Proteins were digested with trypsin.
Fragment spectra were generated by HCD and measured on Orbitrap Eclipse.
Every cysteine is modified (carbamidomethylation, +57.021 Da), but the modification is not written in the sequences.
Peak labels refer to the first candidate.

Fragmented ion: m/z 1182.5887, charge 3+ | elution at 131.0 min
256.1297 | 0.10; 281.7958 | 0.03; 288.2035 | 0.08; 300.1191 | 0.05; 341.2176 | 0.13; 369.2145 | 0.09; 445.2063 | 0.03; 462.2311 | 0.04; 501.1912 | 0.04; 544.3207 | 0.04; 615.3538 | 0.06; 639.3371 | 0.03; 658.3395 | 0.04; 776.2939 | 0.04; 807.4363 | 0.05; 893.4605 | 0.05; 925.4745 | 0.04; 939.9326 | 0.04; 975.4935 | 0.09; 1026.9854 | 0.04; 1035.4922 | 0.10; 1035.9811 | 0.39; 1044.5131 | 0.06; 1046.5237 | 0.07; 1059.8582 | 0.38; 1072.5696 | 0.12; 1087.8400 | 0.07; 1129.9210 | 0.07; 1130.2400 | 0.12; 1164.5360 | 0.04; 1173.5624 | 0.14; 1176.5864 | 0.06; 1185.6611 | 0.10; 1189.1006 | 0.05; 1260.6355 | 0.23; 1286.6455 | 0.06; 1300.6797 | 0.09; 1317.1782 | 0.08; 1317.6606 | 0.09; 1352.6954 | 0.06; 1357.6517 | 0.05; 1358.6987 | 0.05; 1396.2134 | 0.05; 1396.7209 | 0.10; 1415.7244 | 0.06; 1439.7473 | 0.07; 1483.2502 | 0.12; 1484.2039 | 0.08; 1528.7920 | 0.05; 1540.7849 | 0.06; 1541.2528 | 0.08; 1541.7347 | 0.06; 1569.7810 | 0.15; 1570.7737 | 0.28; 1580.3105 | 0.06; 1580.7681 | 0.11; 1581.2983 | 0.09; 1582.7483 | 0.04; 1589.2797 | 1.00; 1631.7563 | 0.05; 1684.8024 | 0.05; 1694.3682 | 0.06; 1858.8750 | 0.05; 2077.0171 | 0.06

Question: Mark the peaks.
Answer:
256.1297: b3+
300.1191: internal-PDS
341.2176: a4+
369.2145: b4+
544.3207: y4+
615.3538: y5+
893.4605: y15++
1072.5696: y9+
1176.5864: prec-H2O+++
1185.6611: y10+
1260.6355: y23++
1300.6797: y11+
1317.1782: y24++
1352.6954: y25++
1396.2134: y26++
1396.7209: y26++ iso1
1415.7244: y12+
1439.7473: y27++
1483.2502: y28++
1528.7920: y13+
1540.7849: y29++
1580.7681: y30-NH3++
1589.2797: y30++
1694.3682: y32++

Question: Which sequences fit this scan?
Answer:
  GTPIPDSSSALGSGEFTGVKELDDISQEIAQLQR	confident, 98%

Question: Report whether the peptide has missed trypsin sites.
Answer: The count is 1, after K20.

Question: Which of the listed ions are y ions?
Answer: y4, y5, y9, y10, y11, y12, y13, y15, y23, y24, y25, y26, y27, y28, y29, y30 and y32.

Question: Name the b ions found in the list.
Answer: b3 and b4.